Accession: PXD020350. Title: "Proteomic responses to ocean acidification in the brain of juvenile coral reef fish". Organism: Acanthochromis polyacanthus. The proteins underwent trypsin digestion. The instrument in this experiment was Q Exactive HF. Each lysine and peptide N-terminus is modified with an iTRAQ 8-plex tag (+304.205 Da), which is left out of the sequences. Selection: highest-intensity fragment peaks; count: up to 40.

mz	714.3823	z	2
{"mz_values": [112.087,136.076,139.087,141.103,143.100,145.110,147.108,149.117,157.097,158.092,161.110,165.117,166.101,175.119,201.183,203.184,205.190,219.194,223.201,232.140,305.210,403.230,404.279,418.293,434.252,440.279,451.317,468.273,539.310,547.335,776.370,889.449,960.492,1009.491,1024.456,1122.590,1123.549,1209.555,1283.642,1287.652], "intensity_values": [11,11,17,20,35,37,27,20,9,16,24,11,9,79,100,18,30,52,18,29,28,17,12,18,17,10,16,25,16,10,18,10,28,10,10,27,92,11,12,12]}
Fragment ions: 112.087: imm R-17, 136.076: imm Y, 158.092: y1-17, 175.119: y1, 232.140: y2, 305.210: tag ion, 440.279: a1, 468.273: b1, 539.310: b2, 776.370: y7, 889.449: y8, 960.492: y9
Peptide candidates:
#1 YAIGMLNEGR, almost certain, 99%
Mods: only the fixed ones
Formula: C55[13C]7H102N17[15N]O18S
Theoretical neutral mass: 1426.7545 Da
Error: -3.1 ppm
Intensity explained: 29%
Backbone bonds with an ion: 5 of 9
Observed mass: 1426.750 Da
Residues the ladder does not order: G4-E8